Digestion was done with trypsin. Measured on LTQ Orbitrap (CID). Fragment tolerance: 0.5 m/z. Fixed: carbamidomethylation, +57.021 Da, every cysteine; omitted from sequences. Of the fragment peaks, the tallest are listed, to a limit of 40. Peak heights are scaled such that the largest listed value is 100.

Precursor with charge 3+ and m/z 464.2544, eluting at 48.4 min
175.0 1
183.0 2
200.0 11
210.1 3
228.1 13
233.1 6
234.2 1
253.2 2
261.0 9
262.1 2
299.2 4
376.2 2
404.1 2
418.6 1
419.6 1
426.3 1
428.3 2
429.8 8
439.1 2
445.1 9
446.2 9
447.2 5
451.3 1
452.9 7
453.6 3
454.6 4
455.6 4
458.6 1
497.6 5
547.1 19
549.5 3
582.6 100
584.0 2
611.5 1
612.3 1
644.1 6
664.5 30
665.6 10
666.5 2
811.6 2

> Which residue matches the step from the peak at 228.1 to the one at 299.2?
The step is 71.1; alanine (A) has residue mass 71.0 and matches it.

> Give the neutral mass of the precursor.
1389.741 Da, found by subtracting 1.00728 from the m/z and multiplying the difference by 3.

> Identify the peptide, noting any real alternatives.
NLAVELYHYLR
Estimated confidence: 0.99

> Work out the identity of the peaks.
- y5²⁺, 376.2
- y8²⁺, 547.1
- y9²⁺, 582.6
- b2, 228.1
- b3, 299.2
- b2-H2O, 210.1
- a2, 200.0